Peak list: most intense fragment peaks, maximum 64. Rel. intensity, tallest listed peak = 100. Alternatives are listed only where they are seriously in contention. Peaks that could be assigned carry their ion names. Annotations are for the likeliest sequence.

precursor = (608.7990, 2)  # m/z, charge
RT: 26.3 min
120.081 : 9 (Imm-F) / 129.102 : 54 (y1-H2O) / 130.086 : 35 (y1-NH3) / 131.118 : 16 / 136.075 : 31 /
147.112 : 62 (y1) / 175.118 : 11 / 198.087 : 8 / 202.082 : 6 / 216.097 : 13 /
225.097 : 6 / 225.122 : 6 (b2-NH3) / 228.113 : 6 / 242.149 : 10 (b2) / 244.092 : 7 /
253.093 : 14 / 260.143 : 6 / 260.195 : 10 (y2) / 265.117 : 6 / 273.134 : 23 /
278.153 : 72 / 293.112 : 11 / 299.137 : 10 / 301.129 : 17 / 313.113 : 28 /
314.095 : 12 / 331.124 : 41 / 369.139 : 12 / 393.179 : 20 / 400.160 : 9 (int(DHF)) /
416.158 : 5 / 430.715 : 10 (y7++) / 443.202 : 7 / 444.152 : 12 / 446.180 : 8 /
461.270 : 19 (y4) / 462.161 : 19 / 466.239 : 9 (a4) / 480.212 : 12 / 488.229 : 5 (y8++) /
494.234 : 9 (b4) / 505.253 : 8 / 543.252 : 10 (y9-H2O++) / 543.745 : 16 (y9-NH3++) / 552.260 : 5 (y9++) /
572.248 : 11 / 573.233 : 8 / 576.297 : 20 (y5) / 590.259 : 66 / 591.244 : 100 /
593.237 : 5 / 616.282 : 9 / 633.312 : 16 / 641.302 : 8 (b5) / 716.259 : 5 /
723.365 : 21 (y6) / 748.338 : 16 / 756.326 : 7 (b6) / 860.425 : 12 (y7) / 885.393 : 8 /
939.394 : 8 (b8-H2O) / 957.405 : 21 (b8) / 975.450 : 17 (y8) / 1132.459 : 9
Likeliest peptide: IQDHFN(deam)SNIK (very high)
Elemental formula: C53H81N15O18; Theoretical neutral mass: 1215.5884 Da; Precursor error: -4.1 ppm; Intensity explained: 36%; Bond coverage: 8 of 9; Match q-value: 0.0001; Protein's organism: Mus musculus; Observed mass: 1215.583 Da

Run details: The sample comes from Mus musculus. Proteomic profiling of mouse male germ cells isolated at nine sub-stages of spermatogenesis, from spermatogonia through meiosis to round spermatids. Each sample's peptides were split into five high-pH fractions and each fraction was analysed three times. Peptides were generated by digestion with trypsin. MS instrument: Q Exactive HF | fragmentation: HCD.